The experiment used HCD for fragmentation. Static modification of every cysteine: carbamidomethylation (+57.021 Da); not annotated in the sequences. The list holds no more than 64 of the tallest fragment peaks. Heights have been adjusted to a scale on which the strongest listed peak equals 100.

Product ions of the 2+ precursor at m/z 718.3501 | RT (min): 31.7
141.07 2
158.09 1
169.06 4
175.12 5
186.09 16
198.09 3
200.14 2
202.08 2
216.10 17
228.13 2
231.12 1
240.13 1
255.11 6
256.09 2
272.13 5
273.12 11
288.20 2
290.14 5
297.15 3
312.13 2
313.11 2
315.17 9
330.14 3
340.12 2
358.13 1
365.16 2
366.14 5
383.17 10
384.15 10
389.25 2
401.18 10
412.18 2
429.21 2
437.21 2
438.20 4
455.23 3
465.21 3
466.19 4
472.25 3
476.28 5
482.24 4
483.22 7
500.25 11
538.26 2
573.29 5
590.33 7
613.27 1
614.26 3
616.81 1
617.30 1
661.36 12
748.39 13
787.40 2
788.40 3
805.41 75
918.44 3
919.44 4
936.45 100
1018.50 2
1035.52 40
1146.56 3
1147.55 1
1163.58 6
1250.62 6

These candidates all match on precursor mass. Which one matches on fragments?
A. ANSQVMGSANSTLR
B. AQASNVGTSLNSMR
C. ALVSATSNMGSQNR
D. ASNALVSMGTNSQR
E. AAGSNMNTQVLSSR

It's A: ANSQVMGSANSTLR.

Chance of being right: 99%
Assignments: {"a2": 158.09, "b2-NH3": 169.06, "y1": 175.12, "b2": 186.09, "internal-SQ-H2O": 198.09, "internal-QV-CO": 200.14, "internal-NS": 202.08, "internal-SQ": 216.10, "internal-QV": 228.13, "internal-VM": 231.12, "b3-H2O": 255.11, "b3-NH3": 256.09, "b3": 273.12, "y2": 288.20, "internal-SQV-H2O": 297.15, "internal-NSQ-H2O": 312.13, "internal-SQV": 315.17, "internal-NSQ": 330.14, "b4-H2O": 383.17, "b4-NH3": 384.15, "y3": 389.25, "b4": 401.18, "internal-NSQV": 429.21, "a5": 472.25, "y4": 476.28, "b5-H2O": 482.24, "b5-NH3": 483.22, "b5": 500.25, "y5": 590.33, "b6-H2O": 613.27, "b6-NH3": 614.26, "y12-H2O 2+": 616.81, "y12-NH3 2+": 617.30, "y6": 661.36, "y7": 748.39, "y8-H2O": 787.40, "y8": 805.41, "y9-H2O": 918.44, "y9-NH3": 919.44, "y9": 936.45, "y10-NH3": 1018.50, "y10": 1035.52, "y11-NH3": 1146.56, "y11": 1163.58, "y12": 1250.62}